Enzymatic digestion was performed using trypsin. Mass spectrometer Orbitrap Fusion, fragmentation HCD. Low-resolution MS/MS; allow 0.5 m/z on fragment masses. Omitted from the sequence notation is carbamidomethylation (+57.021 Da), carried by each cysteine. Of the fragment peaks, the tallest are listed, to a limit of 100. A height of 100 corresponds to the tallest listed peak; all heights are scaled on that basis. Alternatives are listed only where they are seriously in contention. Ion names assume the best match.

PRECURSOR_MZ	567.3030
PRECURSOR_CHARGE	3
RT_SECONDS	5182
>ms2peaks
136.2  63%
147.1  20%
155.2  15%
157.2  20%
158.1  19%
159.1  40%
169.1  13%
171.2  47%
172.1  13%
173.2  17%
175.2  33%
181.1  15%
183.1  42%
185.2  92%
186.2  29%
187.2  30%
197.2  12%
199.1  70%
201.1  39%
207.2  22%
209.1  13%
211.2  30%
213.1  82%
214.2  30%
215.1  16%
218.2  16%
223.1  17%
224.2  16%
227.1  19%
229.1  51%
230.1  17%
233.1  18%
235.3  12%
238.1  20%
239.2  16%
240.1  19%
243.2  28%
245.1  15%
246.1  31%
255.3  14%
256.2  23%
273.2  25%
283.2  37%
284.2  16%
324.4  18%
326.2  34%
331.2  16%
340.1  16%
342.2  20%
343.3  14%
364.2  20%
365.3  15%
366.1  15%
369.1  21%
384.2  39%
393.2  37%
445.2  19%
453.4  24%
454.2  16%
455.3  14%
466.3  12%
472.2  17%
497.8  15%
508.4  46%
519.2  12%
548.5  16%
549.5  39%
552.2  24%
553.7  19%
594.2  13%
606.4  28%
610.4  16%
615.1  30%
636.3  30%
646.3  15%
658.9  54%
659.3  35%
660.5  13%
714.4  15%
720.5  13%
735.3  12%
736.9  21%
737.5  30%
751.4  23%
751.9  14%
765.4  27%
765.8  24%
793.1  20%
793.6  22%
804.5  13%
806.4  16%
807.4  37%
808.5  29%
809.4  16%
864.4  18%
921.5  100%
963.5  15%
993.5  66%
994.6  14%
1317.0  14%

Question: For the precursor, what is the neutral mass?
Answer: It is 1698.887 Da, since (m/z − 1.00728) × 3 gives that value.

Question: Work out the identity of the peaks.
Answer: y1-H2O = 157.2, a2 = 171.2, y1 = 175.2, b2-H2O = 181.1, b2 = 199.1, b3-H2O = 238.1, y2 = 246.1, b3 = 256.2, b4-H2O = 366.1, b4 = 384.2, y3 = 393.2, y4 = 508.4, y9^2 = 553.7, b6 = 594.2, y10^2 = 610.4, y5 = 636.3, y11^2 = 658.9, y13^2 = 751.4, y6 = 765.4, y7 = 864.4, y8 = 993.5, y8 isotope = 994.6

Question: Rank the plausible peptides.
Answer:
1) TPGQPLIEVEKDFAR (confidence 0.99)

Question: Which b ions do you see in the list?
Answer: b2, b3, b4 and b6.

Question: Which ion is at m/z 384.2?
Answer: m/z 384.2 corresponds to b4, i.e. the first 4 residues (TPGQ), charge 1+.

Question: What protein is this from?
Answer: Calcineurin-like phosphoesterase domain-containing protein (AB1Y20_000128, A0AB34K414), residues 80 to 94.

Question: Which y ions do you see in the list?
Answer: y1, y2, y3, y4, y5, y6, y7, y8, y9, y10, y11 and y13.